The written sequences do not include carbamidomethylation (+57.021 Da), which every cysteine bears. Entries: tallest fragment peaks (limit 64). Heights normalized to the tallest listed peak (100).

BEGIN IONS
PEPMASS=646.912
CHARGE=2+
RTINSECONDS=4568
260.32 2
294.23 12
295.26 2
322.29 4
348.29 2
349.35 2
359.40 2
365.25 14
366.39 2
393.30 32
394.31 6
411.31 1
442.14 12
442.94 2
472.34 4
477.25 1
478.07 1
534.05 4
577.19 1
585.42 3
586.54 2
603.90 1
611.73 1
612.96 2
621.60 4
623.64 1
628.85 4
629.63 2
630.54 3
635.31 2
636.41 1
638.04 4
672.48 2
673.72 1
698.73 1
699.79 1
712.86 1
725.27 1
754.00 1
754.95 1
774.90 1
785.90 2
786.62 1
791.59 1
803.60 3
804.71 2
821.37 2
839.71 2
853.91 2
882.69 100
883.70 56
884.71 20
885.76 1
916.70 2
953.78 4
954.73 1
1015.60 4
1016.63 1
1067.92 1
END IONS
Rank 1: EPLAPSLLLVLK
Estimated probability: 0.99
Not ruled out: none
Molecular formula: C62H109N13O16; Monoisotopic mass: 1291.8115 Da; Matched intensity: 67%; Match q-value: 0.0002; Taxon: Mus musculus; Order not fixed by the main ion series: E1-P2, P5-L7, L9-K12
Assigned peaks:
ion	m/z
y8	882.69
y8 iso1	883.70
b4-H2O or y7^2	393.30
y8^2	442.14
b3-H2O	322.29
y4	472.34
precursor-H2O^2	638.04
y9	953.78
y10^2	534.05
b10-H2O	1015.60
b8-H2O	803.60
y5	585.42
b9-H2O	916.70
b8-H2O iso1	804.71
y9 iso1	954.73
b10-H2O iso1	1016.63

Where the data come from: The sample was obtained from Mus musculus. Conditions of this sample: run type: fraction series; material: brain; extract: whole proteome, in-gel tryptic digest; fraction: 3. Digestion enzyme: trypsin. Run on LTQ Orbitrap, fragmented with CID. Fragment masses are of low resolution, good to about 0.5 m/z.